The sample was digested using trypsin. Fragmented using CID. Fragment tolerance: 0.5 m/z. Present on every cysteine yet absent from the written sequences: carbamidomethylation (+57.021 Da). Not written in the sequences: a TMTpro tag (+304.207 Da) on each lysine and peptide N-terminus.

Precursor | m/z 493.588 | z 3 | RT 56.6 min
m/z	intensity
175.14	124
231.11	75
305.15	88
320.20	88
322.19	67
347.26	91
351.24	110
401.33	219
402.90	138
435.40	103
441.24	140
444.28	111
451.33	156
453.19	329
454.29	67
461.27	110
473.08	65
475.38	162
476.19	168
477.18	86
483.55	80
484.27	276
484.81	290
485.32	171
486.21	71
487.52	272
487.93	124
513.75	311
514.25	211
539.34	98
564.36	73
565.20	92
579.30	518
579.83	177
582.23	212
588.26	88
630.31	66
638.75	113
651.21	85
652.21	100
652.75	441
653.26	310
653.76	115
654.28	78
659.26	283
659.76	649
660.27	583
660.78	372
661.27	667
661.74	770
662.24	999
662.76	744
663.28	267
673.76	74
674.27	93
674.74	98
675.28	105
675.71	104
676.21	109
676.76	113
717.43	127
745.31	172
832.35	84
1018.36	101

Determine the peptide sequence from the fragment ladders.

The precursor m/z of 493.588 at charge 3+ translates to a neutral mass of 1477.742 Da.

y series from the C-terminal end, starting value H2O + H+ (19.018):
y1 175.14: +156.12 = R
y2 322.19: +147.05 = F
y3 453.19: +131.00 = M
y4 582.23: +129.04 = E
y5 745.31: +163.08 = Y
y6 832.35: +87.04 = S
y7 1018.36: +186.01 = W
Final y -> MH+: 460.39 = R with the terminal +304.21

With a calculated mass of 1477.746 Da, RWSYEMFR is the matched peptide.

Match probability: 0.99
Fragment ions:
175.14	y1
231.11	b1(2+)
305.15	y2-NH3
322.19	y2
453.19	y3
454.29	y3 iso1
461.27	b1
487.93	prec-H2O(3+)
513.75	b5(2+)
564.36	y4-H2O
579.30	b6(2+)
582.23	y4
630.31	b2-NH3
652.75	b7(2+)
717.43	b3-NH3
745.31	y5
832.35	y6
1018.36	y7